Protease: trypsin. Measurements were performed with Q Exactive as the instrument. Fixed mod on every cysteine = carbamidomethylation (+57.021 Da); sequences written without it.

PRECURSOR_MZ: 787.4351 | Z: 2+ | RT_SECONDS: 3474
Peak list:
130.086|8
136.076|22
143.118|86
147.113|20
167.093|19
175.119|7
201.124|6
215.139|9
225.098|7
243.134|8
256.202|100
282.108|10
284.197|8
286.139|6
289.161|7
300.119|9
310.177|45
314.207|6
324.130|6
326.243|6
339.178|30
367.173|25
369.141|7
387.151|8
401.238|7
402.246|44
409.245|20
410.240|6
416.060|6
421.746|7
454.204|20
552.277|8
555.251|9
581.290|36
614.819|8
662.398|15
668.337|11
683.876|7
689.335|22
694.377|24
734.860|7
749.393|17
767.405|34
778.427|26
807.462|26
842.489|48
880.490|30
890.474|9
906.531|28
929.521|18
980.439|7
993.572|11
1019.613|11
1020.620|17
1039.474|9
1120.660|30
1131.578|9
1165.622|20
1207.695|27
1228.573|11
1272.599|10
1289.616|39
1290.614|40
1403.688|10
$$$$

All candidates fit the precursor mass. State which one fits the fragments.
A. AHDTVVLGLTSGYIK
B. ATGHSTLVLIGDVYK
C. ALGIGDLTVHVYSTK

It's B: ATGHSTLVLIGDVYK.

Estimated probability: 99%
Matched peaks: y1-NH3 at 130.086; Imm-Y at 136.076; y1 at 147.113; internal-TL at 215.139; internal-HS at 225.098; internal-LIG at 284.197; internal-IGD at 286.139; y2 at 310.177; internal-TLV at 314.207; internal-LVL at 326.243; a4 at 339.178; b4 at 367.173; internal-STLV at 401.238; y3 at 409.245; b5 at 454.204; b6 at 555.251; y5 at 581.290; b7 at 668.337; y6 at 694.377; b8-H2O at 749.393; b8 at 767.405; precursor-H2O^2+ at 778.427; y7 at 807.462; b9 at 880.490; y8 at 906.531; b10 at 993.572; y9 at 1019.613; y10 at 1120.660; b12 at 1165.622; y11 at 1207.695